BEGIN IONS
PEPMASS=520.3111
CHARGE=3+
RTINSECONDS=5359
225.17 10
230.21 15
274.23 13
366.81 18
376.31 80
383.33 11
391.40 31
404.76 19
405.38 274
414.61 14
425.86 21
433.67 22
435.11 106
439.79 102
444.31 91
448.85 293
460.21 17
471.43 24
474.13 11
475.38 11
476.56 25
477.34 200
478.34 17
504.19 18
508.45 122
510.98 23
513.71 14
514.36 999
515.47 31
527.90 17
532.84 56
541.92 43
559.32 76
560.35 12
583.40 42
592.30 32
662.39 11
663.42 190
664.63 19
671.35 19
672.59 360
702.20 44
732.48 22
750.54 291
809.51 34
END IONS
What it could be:
- [TMT6plex]-VMVIHSWTK[TMT6plex] | 0.99
Mass error: +0.5 ppm | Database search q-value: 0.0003 | Protein's organism: Paratrimastix pyriformis | Order not fixed by the main ion series: V1-V3
Assigned peaks: 376.31 = y1, 405.38 = b5++, 439.79 = b6-H2O++, 444.31 = y5++, 448.85 = b6++, 477.34 = y2, 478.34 = y2 isotope, 514.36 = prec-H2O+++, 532.84 = b7-H2O++, 559.32 = b3, 560.35 = b3 isotope, 583.40 = b8-H2O++, 592.30 = b8++, 663.42 = y3, 672.59 = b4, 732.48 = y4-H2O, 750.54 = y4, 809.51 = b5

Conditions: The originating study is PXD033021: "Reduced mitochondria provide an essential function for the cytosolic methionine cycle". The sample comes from Paratrimastix pyriformis. For digestion, trypsin was used. Instrument used: Orbitrap Fusion. Fragmentation used: CID. MS2 resolution: low (0.5 m/z tolerance).